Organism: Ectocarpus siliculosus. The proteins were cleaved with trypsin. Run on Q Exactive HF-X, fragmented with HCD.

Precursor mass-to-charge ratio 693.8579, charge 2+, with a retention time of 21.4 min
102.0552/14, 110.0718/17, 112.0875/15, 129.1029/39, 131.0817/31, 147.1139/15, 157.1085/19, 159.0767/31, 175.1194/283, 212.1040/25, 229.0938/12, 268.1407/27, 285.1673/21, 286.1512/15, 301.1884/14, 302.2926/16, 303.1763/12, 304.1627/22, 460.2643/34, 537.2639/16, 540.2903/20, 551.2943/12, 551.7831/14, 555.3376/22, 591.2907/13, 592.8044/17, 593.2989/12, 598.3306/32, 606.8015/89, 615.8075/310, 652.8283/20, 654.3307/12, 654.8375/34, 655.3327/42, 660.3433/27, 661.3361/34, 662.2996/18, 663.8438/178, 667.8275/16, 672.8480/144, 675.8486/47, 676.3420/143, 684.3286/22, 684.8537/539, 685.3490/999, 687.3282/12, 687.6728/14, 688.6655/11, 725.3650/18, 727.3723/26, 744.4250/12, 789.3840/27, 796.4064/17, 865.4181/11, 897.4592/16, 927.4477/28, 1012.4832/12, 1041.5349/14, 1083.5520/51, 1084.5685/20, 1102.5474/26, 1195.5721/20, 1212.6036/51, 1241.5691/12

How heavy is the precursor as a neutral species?
The expression (m/z − 1.00728) × 2 evaluates to 1385.701 Da.

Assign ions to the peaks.
- 175.1194: y1 +R
- 304.1627: y2 +E
- 460.2643: y3 +R
- 660.3433: y5 +AE
- 789.3840: y6 +E
- 1102.5474: y9 +ALE
- 551.7831: y9^2+
- 285.1673: b2 +QR
- 598.3306: b5 +ALE
- 727.3723: b6 +E
- 927.4477: b8 +AE
- 1083.5520: b9 +R
- 1212.6036: b10 +E
- 606.8015: b10^2+
- 157.1085: y1-H2O
- 286.1512: y2-H2O
- 268.1407: b2-NH3
- 1195.5721: b10-NH3
- 684.8537: parent-H2O^2+
- 685.3490: parent-NH3^2+
- 102.0552: imm(E)
- 112.0875: imm(R-NH3)

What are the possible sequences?
QRALEEAERER - confident

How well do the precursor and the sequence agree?
Calculation gives m/z 693.8578, hence an error of +0.1 ppm.

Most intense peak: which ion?
m/z 685.3490 is due to parent-NH3^2+, that is, the whole peptide after loss of ammonia.

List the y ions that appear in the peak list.
y1, y2, y3, y5, y6 and y9.